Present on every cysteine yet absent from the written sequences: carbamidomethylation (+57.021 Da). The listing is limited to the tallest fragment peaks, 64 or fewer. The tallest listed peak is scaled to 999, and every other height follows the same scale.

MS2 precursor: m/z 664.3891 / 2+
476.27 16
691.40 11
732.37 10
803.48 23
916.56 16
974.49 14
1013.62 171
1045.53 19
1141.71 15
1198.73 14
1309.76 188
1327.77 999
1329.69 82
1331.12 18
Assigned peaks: y4 at 476.27 | y6 at 803.48 | y7 at 916.56 | y8 at 1013.62 | y9 at 1141.71 | y10 at 1198.73 | prec at 1327.77
Proposed peptide: EGKPLLK[hydroxyisobutyryl]AVMR
Certainty: fairly high, 90%
Other contenders: nothing close
Elemental formula: C59H106N16O16S
Calculated mass: 1326.7693 Da
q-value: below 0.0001
Protein: Elongation factor 2 (Eef2, P58252)
Residues: 331-341
Protein's organism: Mus musculus

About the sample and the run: The sample derives from Mus musculus. Recorded for this sample: material: kidney. For digestion, trypsin was used. Recorded on timsTOF Pro. Fragments with a clear isotope pattern were recalculated as singly charged ions.